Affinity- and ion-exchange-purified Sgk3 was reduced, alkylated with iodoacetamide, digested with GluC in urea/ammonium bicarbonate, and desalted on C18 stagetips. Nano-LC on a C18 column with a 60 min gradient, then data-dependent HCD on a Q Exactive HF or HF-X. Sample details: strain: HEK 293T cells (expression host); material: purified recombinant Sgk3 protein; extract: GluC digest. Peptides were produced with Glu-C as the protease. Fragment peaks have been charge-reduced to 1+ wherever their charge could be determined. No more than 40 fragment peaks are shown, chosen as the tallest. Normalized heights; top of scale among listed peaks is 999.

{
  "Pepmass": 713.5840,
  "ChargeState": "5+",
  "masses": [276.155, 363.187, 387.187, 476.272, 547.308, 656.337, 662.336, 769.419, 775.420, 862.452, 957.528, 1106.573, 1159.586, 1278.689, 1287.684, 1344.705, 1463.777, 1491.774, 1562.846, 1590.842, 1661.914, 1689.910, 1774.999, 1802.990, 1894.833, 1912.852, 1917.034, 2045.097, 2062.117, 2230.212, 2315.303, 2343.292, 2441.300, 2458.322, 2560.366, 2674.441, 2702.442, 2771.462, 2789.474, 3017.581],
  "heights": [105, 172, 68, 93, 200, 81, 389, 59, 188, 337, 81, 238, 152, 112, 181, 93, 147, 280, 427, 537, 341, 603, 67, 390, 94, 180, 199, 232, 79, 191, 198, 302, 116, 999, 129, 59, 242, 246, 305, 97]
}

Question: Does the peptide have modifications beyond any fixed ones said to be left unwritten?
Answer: Yes, it bears carbamidomethylation on C6.

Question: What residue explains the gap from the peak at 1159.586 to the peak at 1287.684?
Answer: That is a gap of 128.098, so it matches lysine (K) (residue mass 128.095).

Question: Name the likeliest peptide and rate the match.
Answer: LKRKVC[Carbamidomethyl]GDSDKGFVVINQKGIDPFSLDALSKE - almost certain

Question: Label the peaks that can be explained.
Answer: 2458.322: b(22), 1689.910: b(15), 1590.842: b(14), 1562.846: a(14), 1802.990: b(16), 662.336: y(6), 1661.914: a(15), 862.452: y(8), 2789.474: b(25), 2343.292: b(21), 1491.774: b(13), 2771.462: b(25)-H2O, 2702.442: b(24), 1106.573: y(10), 2045.097: b(18), 547.308: y(5), 1917.034: b(17), 2315.303: a(21), 2230.212: b(20), 775.420: y(7), 1287.684: b(11), 363.187: y(3), 1159.586: b(10), 1463.777: a(13), 2441.300: b(22)-NH3, 276.155: y(2), 3017.581: b(27), 476.272: y(4), 1344.705: b(12), 957.528: b(8), 387.187: internal SLDA, 1774.999: a(16), 2674.441: a(24)

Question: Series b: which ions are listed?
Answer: b8, b10, b11, b12, b13, b14, b15, b16, b17, b18, b20, b21, b22, b24, b25 and b27.